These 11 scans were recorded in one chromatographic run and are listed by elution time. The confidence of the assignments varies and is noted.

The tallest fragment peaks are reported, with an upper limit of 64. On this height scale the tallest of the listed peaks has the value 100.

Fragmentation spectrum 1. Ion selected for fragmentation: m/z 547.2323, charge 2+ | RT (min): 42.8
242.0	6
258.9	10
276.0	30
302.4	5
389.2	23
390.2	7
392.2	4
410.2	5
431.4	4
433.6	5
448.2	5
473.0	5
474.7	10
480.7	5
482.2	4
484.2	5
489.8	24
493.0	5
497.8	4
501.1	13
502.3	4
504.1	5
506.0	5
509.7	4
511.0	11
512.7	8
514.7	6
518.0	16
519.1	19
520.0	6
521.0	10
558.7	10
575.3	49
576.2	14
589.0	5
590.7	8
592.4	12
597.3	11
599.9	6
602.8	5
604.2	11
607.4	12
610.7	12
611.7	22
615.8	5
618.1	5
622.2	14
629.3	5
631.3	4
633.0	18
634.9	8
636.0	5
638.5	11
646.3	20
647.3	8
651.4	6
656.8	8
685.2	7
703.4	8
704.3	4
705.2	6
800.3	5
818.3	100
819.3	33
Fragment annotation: 389.2 (y(3) +TIR); 575.3 (y(5) +GE); 646.3 (y(6) +A); 703.4 (y(7) +G); 818.3 (y(8) +N[Deamidated]); 489.8 (y(9)++ +C[Carbamidomethyl]); 276.0 (b(2) +DC[Carbamidomethyl]); 448.2 (b(4) +N[Deamidated]G); 519.1 (b(5) +A); 705.2 (b(7) +GE); 629.3 (y(6)-NH3); 800.3 (y(8)-H2O); 501.1 (b(5)-H2O or y(4)-NH3); 390.2 (y(3) 13C); 520.0 (b(5) 13C); 576.2 (y(5) 13C); 647.3 (y(6) 13C); 704.3 (y(7) 13C); 819.3 (y(8) 13C)
Best hit: DC[Carbamidomethyl]N[Deamidated]GAGETIR
Posterior probability: 0.90
Cleavages seen: 6 of 9 | Precursor neutral mass: 1092.450 Da

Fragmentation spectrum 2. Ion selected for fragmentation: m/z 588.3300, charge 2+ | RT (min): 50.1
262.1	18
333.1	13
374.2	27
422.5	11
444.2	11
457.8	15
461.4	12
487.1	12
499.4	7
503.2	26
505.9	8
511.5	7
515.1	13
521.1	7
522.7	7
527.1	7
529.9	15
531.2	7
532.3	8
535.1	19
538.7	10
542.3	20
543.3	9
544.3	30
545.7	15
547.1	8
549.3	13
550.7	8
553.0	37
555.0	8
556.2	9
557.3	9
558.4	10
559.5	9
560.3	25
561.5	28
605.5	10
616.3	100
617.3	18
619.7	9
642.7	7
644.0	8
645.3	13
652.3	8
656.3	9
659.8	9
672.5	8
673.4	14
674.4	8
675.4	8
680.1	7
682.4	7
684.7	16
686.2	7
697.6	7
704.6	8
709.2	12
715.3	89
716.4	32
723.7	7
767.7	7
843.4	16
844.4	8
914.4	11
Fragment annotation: 374.2 (y(4)); 503.2 (y(5) +E); 616.3 (y(6) +I); 715.3 (y(7) +V); 843.4 (y(8) +K); 422.5 (y(8)++); 914.4 (y(9) +A); 457.8 (y(9)++); 262.1 (b(2) +FN); 333.1 (b(3) +A); 560.3 (b(5) +KV); 673.4 (b(6) +I); 544.3 (b(10)++); 444.2 (b(4)-NH3); 542.3 (b(5)-H2O); 656.3 (b(6)-NH3); 532.3 (a(5)); 645.3 (a(6)); 617.3 (y(6) 13C); 716.4 (y(7) 13C); 844.4 (y(8) 13C)
Best hit: FNAKVIEAGRA
Posterior probability: 0.99
Cleavages seen: 7 of 10 | Precursor neutral mass: 1174.645 Da

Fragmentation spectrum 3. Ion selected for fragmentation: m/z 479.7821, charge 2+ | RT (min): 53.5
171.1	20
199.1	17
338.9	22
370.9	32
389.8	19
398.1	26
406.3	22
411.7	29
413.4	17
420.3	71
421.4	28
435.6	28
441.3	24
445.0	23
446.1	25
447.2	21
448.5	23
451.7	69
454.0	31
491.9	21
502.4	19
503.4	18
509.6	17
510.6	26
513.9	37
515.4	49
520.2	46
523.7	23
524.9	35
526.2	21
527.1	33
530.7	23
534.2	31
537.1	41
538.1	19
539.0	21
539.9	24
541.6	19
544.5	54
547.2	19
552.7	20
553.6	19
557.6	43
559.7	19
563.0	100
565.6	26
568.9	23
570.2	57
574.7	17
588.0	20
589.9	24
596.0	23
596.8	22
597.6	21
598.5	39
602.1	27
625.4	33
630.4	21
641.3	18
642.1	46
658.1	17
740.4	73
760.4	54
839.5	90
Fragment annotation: 760.4 (y(7)); 199.1 (b(2) +VV); 398.1 (b(4) +KA); 625.4 (b(6) +NL); 740.4 (b(7) +D); 370.9 (b(7)++); 839.5 (b(8) +V); 171.1 (a(2))
Best hit: VVKANLDVT
Posterior probability: 0.99
Cleavages seen: 5 of 8 | Precursor neutral mass: 957.550 Da

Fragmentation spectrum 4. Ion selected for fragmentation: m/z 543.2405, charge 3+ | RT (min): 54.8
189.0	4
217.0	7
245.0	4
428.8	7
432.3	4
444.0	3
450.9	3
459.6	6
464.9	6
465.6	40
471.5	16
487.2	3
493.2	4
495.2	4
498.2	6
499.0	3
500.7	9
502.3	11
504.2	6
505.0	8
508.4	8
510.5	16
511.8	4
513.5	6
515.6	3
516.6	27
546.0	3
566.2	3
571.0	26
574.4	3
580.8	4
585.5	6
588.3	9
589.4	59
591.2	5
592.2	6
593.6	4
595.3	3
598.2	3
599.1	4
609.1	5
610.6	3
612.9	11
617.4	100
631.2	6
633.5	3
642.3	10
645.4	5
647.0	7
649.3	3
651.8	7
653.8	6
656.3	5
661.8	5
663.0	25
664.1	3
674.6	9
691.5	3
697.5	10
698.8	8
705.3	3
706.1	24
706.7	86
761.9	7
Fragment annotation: 510.5 (y(8)++); 589.4 (y(10)++ +SA); 663.0 (y(11)++ +M[Oxidation]); 706.7 (y(12)++ +S); 471.5 (y(12)+++); 217.0 (b(2) +DT); 617.4 (b(11)++); 697.5 (y(12)-H2O++)
Best hit: DTSM[Oxidation]SAYMSSRKTF
Posterior probability: 0.99
Cleavages seen: 5 of 13 | Precursor neutral mass: 1626.700 Da

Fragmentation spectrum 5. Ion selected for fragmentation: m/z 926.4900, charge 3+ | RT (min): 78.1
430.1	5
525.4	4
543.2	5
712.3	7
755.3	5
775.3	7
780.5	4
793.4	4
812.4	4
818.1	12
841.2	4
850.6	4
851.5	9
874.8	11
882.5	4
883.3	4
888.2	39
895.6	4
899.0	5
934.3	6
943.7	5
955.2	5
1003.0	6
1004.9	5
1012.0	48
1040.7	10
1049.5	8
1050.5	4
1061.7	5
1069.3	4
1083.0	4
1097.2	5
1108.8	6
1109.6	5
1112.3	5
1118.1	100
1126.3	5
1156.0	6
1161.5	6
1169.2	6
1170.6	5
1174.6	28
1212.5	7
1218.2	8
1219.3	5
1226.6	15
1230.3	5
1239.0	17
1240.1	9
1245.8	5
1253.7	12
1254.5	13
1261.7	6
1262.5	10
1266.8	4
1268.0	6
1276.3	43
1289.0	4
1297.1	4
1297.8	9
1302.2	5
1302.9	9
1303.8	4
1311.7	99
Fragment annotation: 1012.0 (y(17)++); 1118.1 (y(19)++ +PD); 1174.6 (y(20)++ +I); 1239.0 (y(21)++ +E); 430.1 (b(4)); 543.2 (b(5) +I); 755.3 (b(7) +PD); 888.2 (b(15)++); 1226.6 (b(21)++); 818.1 (b(21)+++); 1276.3 (b(22)++ +V); 851.5 (b(22)+++); 1311.7 (b(23)++ +A); 874.8 (b(23)+++); 525.4 (b(5)-H2O); 1302.9 (b(23)-H2O++ or y(22)++)
Best hit: DGKEIPDFVLN[Deamidated]REPYRHATVLVAH
Posterior probability: 0.85
Alternative assignments: something else (0.15)
Cleavages seen: 8 of 23 | Precursor neutral mass: 2776.448 Da

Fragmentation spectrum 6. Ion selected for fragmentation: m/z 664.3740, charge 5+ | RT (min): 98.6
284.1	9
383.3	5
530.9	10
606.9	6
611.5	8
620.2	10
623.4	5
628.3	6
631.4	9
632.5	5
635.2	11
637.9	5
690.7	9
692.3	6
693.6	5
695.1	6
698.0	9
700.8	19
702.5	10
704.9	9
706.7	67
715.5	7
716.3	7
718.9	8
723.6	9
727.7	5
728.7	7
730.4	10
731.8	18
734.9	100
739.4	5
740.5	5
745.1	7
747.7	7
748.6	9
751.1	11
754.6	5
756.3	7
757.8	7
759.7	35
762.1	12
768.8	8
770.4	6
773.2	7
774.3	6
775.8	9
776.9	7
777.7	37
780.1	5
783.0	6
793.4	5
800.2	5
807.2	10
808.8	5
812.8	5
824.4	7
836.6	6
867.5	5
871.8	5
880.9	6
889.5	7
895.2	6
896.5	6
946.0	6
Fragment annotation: 807.2 (y(15)++); 775.8 (y(21)+++); 284.1 (b(3) +DPA); 383.3 (b(4) +V)
Best hit: DPAVLGVPRSLIPNKFLGINLGKNKNGNEIE with an M+1 precursor
Posterior probability: 0.50
Alternative assignments: something else (0.50)
Precursor neutral mass: 3316.834 Da (M+1 peak)

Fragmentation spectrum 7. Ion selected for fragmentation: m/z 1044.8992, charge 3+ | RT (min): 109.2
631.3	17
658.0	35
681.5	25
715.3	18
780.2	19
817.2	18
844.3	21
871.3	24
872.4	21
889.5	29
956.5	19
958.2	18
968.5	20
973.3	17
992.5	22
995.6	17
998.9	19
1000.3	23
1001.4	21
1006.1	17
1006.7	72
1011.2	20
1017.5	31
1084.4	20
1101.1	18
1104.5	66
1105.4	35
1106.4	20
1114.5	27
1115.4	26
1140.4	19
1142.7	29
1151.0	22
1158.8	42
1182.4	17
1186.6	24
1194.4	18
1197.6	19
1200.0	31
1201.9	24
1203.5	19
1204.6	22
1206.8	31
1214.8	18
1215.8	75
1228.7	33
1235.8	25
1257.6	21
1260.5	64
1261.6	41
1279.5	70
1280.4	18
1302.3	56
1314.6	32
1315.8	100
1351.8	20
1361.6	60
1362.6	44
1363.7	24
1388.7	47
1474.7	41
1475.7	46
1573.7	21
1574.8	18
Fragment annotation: 631.3 (y(5)); 889.5 (y(7) +EE); 1017.5 (y(8) +K); 1104.5 (y(9) +S); 1203.5 (y(10) +V); 1260.5 (y(11) +G); 1361.6 (y(12) +T); 681.5 (y(12)++); 1474.7 (y(13) +L); 1573.7 (y(14) +V); 844.3 (y(15)++ +L); 1279.5 (y(24)++); 1388.7 (y(26)++ +FA); 817.2 (b(7)); 780.2 (b(15)++); 1315.8 (b(25)++); 1114.5 (y(21)++ or b(10)-NH3); 1186.6 (b(23)++ or y(10)-NH3); 1314.6 (y(25)++ or b(13)-H2O); 1105.4 (y(9) 13C); 1261.6 (y(11) 13C); 1362.6 (y(12) 13C); 1475.7 (y(13) 13C); 1574.8 (y(14) 13C)
Best hit: DIQFAKNSNLGGSLLVLTGVSKEEEILEK with an M+1 precursor
Posterior probability: 0.90
Alternative assignments: DIQFAKNSN[Deamidated]LGGSLLVLTGVSKEEEILEK (0.10)
Cleavages seen: 14 of 28 | Precursor neutral mass: 3131.676 Da (M+1 peak)

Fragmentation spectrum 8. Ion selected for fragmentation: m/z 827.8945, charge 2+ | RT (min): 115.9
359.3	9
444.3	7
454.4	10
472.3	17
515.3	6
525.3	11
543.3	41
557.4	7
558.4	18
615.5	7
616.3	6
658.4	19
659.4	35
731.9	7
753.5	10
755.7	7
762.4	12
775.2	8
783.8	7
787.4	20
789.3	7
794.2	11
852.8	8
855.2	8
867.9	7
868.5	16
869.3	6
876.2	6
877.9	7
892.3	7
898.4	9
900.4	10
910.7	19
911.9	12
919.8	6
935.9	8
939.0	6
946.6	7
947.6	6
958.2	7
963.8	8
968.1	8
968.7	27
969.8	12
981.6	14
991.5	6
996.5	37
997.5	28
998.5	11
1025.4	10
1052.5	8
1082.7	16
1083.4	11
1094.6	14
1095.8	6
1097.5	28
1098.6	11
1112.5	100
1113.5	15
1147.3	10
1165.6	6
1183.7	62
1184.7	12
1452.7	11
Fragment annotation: 558.4 (y(5)); 659.4 (y(6) +T); 787.4 (y(7) +Q); 900.4 (y(8) +L); 1112.5 (y(10) +PD); 1183.7 (y(11) +A); 359.3 (b(4)); 472.3 (b(5) +I); 543.3 (b(6) +A); 868.5 (b(9) +PDL); 996.5 (b(10) +Q); 1097.5 (b(11) +T); 1452.7 (b(14) +PQ[Deamidated]E); 1094.6 (y(10)-H2O); 1165.6 (y(11)-H2O); 525.3 (b(6)-H2O); 515.3 (a(6)); 997.5 (b(10) 13C); 1098.6 (b(11) 13C); 1113.5 (y(10) 13C); 1184.7 (y(11) 13C)
Best hit: DEGGIAPDLQTPQ[Deamidated]EAL
Posterior probability: 0.95
Cleavages seen: 8 of 15 | Precursor neutral mass: 1653.774 Da

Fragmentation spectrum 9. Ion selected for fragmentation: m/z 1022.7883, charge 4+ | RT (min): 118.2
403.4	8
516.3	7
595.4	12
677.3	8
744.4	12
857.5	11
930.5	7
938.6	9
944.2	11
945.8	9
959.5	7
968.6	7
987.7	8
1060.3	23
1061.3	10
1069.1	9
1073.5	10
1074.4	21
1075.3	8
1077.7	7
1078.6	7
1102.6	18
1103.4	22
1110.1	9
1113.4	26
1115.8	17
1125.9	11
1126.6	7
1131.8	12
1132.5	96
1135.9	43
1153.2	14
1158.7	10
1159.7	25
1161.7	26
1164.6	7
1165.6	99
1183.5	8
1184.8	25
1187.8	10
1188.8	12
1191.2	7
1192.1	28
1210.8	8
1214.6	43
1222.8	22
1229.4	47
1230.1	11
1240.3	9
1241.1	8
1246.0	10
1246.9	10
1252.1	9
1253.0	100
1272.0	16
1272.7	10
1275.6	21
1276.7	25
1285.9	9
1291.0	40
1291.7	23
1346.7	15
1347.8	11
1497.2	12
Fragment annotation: 403.4 (y(5)); 516.3 (y(6) +L); 744.4 (y(8) +EV); 857.5 (y(9) +I); 1073.5 (y(11) +SE); 1188.8 (y(12) +D); 1275.6 (y(13) +S); 1346.7 (y(14) +A); 987.7 (y(20)++); 1230.1 (y(24)++); 1132.5 (y(33)+++); 1165.6 (y(34)+++ +V); 1214.6 (y(35)+++ +F); 595.4 (b(5)); 1115.8 (b(31)+++); 1291.0 (b(37)+++); 968.6 (y(10)-H2O); 677.3 (b(6)-NH3); 930.5 (b(9)-NH3); 1347.8 (y(14) 13C)
Best hit: DFANFVGPVIHQASFN[Deamidated]KLKKVLESAASDSEIEVLAGGKA
Posterior probability: 0.40
Alternative assignments: DFANFVGPVIHQ[Deamidated]ASFNKLKKVLESAASDSEIEVLAGGKA (0.30); DFAN[Deamidated]FVGPVIHQASFNKLKKVLESAASDSEIEVLAGGKA (0.10); something else (0.20)
Precursor neutral mass: 4087.124 Da

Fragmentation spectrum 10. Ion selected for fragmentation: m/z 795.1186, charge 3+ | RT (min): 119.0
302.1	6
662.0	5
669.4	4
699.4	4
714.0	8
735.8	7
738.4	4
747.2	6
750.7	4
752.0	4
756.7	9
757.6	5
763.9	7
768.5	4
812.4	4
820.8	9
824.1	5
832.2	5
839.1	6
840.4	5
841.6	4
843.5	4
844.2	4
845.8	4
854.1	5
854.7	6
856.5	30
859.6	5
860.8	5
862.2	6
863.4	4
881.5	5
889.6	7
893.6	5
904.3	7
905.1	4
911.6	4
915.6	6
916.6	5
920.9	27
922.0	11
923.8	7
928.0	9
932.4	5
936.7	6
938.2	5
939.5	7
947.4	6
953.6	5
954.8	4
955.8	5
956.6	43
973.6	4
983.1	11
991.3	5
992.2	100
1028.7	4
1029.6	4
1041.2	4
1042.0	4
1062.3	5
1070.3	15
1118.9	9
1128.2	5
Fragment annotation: 699.4 (y(6)); 915.6 (y(8) +ES); 1028.7 (y(9) +L); 820.8 (y(15)++); 856.5 (y(16)++ +A); 920.9 (y(17)++ +E); 1041.2 (y(20)++ +VAA); 756.7 (y(22)+++ +EG); 302.1 (b(3) +DEG); 1118.9 (b(22)++); 768.5 (y(7)-H2O)
Best hit: DEGVAAEAAVRVSVLESLVRALK with an M+1 precursor
Posterior probability: 0.99
Cleavages seen: 9 of 22 | Precursor neutral mass: 2382.334 Da (M+1 peak)

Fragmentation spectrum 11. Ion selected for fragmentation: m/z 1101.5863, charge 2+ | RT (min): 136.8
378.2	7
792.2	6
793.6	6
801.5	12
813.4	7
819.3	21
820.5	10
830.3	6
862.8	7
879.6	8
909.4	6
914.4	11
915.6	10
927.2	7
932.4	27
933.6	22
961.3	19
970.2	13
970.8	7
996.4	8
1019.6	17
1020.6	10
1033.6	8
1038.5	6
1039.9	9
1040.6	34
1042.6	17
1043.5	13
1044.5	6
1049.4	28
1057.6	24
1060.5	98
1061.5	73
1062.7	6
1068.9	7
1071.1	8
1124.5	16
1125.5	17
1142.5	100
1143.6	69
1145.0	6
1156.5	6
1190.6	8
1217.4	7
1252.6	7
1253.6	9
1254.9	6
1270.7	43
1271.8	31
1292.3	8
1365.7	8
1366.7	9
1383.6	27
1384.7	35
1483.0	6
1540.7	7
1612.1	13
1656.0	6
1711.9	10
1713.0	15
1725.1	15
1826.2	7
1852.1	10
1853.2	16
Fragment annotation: 819.3 (y(8)); 932.4 (y(9) +L); 1142.5 (y(11) +PL); 1384.7 (y(13) +LQ[Deamidated]); 1540.7 (y(15) +GV); 1711.9 (y(17) +GN); 378.2 (b(3) +DYV); 1060.5 (b(10)); 1270.7 (b(12) +PL); 1383.6 (b(13) +L); 1125.5 (y(11)-NH3); 914.4 (b(9)-NH3); 1042.6 (b(10)-H2O); 1252.6 (b(12)-H2O); 1253.6 (b(12)-NH3); 1365.7 (b(13)-H2O); 1366.7 (b(13)-NH3 or y(13)-H2O); 1043.5 (b(10)-H2O 13C); 1061.5 (b(10) 13C); 1143.6 (y(11) 13C); 1271.8 (b(12) 13C)
Best hit: DYVLGNGVLQ[Deamidated]PLLNILQSSAS
Posterior probability: 0.85
Alternative assignments: something else (0.15)
Cleavages seen: 7 of 20 | Precursor neutral mass: 2201.158 Da

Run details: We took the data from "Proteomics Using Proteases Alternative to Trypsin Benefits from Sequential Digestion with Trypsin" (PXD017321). Sample organism: Schizosaccharomyces pombe OY26. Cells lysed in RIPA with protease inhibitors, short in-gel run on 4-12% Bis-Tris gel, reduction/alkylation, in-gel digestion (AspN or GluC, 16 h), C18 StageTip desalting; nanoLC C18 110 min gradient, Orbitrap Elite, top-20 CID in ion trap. Conditions of this sample: strain: oy26; material: whole cell lysate; extract: in-gel digest with AspN. Peptides were generated by digestion with Asp-N. The mass spectrometer used was LTQ Orbitrap Elite, with CID as the fragmentation method. Low-resolution MS/MS; allow 0.5 m/z on fragment masses.